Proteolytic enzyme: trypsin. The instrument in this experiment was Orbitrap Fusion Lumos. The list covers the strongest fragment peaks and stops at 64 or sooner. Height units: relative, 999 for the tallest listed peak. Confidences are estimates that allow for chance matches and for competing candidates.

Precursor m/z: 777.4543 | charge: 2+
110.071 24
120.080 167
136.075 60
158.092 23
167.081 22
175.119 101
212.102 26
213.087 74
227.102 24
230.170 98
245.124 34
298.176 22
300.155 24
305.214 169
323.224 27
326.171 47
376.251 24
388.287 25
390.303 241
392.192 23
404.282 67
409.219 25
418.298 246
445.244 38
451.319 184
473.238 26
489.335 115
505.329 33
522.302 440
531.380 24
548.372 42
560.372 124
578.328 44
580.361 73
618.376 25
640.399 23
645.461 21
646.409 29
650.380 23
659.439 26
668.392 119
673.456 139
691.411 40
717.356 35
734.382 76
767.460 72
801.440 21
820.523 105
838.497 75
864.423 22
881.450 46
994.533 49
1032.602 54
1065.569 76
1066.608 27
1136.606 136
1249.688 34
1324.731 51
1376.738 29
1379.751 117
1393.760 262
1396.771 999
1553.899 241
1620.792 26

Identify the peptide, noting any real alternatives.
[+304.2071]-LAALFPDLFSR - high

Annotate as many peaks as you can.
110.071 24 ?
120.080 167 imm F
136.075 60 ?
158.092 23 y1-NH3
167.081 22 ?
175.119 101 y1
212.102 26 ?
213.087 74 ?
227.102 24 ?
230.170 98 ?
245.124 34 y2-NH3
298.176 22 ?
300.155 24 ?
305.214 169 whole tag
323.224 27 ?
326.171 47 int(PDL)
376.251 24 ?
388.287 25 ?
390.303 241 a1
392.192 23 y3-NH3
404.282 67 ?
409.219 25 y3
418.298 246 b1
445.244 38 ?
451.319 184 ?
473.238 26 int(LFPD)
489.335 115 b2
505.329 33 ?
522.302 440 y4
531.380 24 ?
548.372 42 ?
560.372 124 b3
578.328 44 ?
580.361 73 ?
618.376 25 ?
640.399 23 ?
645.461 21 a4
646.409 29 ?
650.380 23 ?
659.439 26 ?
668.392 119 ?
673.456 139 b4
691.411 40 ?
717.356 35 y6-NH3
734.382 76 y6
767.460 72 ?
801.440 21 ?
820.523 105 b5
838.497 75 ?
864.423 22 y7-NH3
881.450 46 y7
994.533 49 y8
1032.602 54 b7
1065.569 76 y9
1066.608 27 ?
1136.606 136 y10
1249.688 34 ?
1324.731 51 ?
1376.738 29 ?
1379.751 117 ?
1393.760 262 ?
1396.771 999 ?
1553.899 241 precursor
1620.792 26 ?

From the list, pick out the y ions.
y1, y3, y4, y6, y7, y8, y9 and y10.

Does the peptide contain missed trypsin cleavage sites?
Count: 0.

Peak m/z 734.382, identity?
m/z: 734.382 | Ion: y6 | Description: the last 6 residues (PDLFSR), charge 1+

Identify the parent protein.
Multiple inositol polyphosphate phosphatase 1 (Minpp1, Q9Z2L6), residues 155 to 165.